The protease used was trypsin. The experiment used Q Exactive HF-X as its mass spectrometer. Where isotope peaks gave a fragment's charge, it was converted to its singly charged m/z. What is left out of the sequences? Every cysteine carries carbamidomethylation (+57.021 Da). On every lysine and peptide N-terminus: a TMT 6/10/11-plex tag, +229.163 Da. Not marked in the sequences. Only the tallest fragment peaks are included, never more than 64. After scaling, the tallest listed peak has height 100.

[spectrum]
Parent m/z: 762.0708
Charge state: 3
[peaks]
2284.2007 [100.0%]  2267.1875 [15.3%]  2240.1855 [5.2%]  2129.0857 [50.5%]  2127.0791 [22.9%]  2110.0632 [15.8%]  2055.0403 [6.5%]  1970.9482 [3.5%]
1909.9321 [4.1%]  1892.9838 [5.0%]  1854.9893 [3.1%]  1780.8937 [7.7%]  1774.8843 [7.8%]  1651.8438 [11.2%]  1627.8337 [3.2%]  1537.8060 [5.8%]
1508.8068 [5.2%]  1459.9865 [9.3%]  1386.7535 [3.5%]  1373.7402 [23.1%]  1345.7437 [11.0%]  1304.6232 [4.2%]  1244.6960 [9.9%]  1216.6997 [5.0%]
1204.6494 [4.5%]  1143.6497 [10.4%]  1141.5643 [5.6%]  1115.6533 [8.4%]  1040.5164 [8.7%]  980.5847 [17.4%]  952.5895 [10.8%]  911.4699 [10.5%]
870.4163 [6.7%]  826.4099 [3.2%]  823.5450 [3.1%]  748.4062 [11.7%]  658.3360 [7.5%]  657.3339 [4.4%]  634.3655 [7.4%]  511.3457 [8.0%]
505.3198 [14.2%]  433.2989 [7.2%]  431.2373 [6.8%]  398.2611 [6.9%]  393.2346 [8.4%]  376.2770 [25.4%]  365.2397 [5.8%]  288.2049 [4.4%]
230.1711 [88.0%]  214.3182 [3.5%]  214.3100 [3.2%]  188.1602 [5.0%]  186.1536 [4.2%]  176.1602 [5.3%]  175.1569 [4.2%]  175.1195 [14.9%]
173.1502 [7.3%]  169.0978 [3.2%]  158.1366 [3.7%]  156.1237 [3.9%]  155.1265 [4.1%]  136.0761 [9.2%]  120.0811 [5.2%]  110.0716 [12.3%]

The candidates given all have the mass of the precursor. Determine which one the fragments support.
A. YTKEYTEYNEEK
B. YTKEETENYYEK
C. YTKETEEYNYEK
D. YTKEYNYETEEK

Candidate A. Matched b and y ions per candidate: 13 for A, 5 for B, 5 for C and 8 for D.

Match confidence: 99%
Explained peaks: p 2284.2007, tag ion 230.1711, y(1) 376.2770, b(7) 1373.7402, b(4) 980.5847, y(2) 505.3198, y(4) 748.4062, a(7) 1345.7437, a(4) 952.5895, y(5) 911.4699, b(5) 1143.6497, b(6) 1244.6960, imm(Y) 136.0761, y(6) 1040.5164, a(5) 1115.6533, b(1) 393.2346, y(3) 634.3655, a(1) 365.2397, y(7) 1141.5643, a(6) 1216.6997, y(8) 1304.6232, a(3) 823.5450